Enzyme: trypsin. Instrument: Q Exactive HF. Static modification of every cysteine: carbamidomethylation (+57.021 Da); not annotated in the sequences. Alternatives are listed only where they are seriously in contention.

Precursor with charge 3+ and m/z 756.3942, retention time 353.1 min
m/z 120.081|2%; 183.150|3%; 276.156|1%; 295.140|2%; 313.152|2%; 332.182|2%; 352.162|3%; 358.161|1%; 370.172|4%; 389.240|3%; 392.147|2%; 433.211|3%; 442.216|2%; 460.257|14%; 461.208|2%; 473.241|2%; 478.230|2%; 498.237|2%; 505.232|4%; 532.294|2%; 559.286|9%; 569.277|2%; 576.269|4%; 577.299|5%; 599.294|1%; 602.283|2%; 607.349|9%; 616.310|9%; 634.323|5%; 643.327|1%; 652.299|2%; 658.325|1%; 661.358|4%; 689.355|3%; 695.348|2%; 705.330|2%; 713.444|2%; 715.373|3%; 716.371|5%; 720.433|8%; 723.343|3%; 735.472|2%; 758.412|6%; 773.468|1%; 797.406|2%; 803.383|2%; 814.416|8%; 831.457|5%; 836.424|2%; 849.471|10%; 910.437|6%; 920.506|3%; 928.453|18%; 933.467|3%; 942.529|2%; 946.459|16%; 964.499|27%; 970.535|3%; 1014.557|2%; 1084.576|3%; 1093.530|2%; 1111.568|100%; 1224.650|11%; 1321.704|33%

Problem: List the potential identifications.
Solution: {"QTTFVGPTNPIFDELFALEK": 0.99}

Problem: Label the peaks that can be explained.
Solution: 120.081 immonium F | 276.156 y2+ | 313.152 b3-H2O+ | 358.161 int DEL | 370.172 int GPTN | 389.240 y3+ | 392.147 int FDE | 461.208 b4-NH3+ | 473.241 int PIFD | 478.230 b4+ | 505.232 int IFDE | 559.286 b5-H2O+ | 577.299 b5+ | 602.283 int PIFDE | 607.349 y5+ | 616.310 b6-H2O+ | 634.323 b6+ | 661.358 y11++ | 720.433 y6+ | 814.416 b8-H2O+ | 831.457 y7-H2O+ | 849.471 y7+ | 928.453 b9-H2O+ | 946.459 b9+ | 964.499 y8+ | 1111.568 y9+ | 1224.650 y10+ | 1321.704 y11+

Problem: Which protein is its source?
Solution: 26S proteasome non-ATPase regulatory subunit,putative (BN1205_073380, B9PKI5, Toxoplasma gondii), residues 44 to 63.

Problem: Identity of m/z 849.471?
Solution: m/z 849.471 is labelled y7+, which refers to the last 7 residues (ELFALEK), charge 1+.